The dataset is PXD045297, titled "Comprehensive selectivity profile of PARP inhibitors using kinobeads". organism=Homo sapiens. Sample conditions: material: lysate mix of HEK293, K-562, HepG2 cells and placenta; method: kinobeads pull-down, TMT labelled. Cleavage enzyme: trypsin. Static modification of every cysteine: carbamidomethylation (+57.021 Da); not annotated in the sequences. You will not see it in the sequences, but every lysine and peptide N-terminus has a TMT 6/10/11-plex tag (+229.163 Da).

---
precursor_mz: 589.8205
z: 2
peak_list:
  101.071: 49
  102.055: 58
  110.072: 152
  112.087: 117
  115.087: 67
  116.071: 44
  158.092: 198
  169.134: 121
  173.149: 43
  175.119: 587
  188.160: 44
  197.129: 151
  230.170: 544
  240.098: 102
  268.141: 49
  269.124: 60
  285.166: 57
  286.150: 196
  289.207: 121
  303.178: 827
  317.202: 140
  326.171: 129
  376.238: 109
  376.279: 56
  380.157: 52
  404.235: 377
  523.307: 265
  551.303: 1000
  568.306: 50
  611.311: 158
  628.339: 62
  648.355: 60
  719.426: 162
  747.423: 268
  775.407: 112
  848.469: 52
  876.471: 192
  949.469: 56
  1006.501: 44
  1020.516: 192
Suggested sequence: SSFPVEQR
Reliability: 0.99
Could also be: nothing close
Formula: C49[13C]4H84N13[15N]O16 | Calculated mass: 1177.6294 Da | Mass error: -2.5 ppm | Bond coverage: 7 of 7 | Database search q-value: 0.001 | Species: Homo sapiens | Precursor neutral mass: 1177.626 Da | Order not shown by the fragments: none
Fragment assignments:
551.303 → b3
303.178 → y2
175.119 → y1
230.170 → tag ion
404.235 → b2
747.423 → b5
523.307 → a3
158.092 → y1-NH3
286.150 → y2-NH3
876.471 → b6
719.426 → a5
611.311 → y5-NH3
197.129 → internal-PV
317.202 → b1
326.171 → internal-PVE
169.134 → internal-PV-CO
289.207 → a1
112.087 → R-NH3 immonium
775.407 → y6
376.238 → a2
628.339 → y5
648.355 → b4
102.055 → E immonium
285.166 → y2-H2O
848.469 → a6
101.071 → Q immonium